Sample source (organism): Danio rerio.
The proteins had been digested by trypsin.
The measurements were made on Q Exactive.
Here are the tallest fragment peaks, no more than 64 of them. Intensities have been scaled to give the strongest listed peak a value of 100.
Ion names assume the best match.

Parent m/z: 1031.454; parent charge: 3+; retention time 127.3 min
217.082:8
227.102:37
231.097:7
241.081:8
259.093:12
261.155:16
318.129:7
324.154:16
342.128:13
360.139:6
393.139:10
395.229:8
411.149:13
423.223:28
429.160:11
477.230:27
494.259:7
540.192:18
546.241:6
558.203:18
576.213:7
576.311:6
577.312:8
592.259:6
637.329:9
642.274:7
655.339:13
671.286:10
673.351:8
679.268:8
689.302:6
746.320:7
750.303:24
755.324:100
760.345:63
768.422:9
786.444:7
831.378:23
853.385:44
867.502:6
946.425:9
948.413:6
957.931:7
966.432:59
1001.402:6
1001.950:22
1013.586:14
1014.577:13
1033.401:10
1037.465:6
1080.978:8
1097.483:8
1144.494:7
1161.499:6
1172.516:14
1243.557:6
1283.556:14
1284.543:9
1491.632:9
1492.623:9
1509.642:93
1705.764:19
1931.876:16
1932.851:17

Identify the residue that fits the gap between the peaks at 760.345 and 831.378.
Subtraction gives 71.033, which matches the residue mass of alanine (A) (71.037).

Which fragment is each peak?
261.16: y2 | 477.23: y4 | 592.26: y5 | 760.35: y7 | 831.38: y8 | 1097.48: y10 | 1283.56: y12 | 642.27: y12^2 | 1509.64: y14 | 755.32: y14^2 | 1705.76: y16 | 853.39: y16^2 | 1931.88: y18 | 966.43: y18^2 | 1001.95: y19^2 | 1037.47: y20^2 | 1080.98: y21^2 | 259.09: b2 | 360.14: b3 | 576.21: b5 | 689.30: b6 | 1161.50: b11 | 1491.63: y14-18 | 1492.62: y14-17 | 746.32: y14-18^2 | 241.08: b2-18 | 342.13: b3-18 | 429.16: b4-18 | 558.20: b5-18 | 671.29: b6-18 | 1001.40: b9-18 | 231.10: a2 | 217.08: SE internal | 227.10: PE internal | 318.13: ETS internal | 324.15: PEP internal | 423.22: PEPV internal | 679.27: PEGEEH internal

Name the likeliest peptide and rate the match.
1. EETSELDQSAAPEPVPEGEEHAPADSENK (confidence 99%)

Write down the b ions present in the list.
b2, b3, b5, b6 and b11.

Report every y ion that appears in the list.
y2, y4, y5, y7, y8, y10, y12, y14, y16, y18, y19, y20 and y21.

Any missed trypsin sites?
Zero missed sites.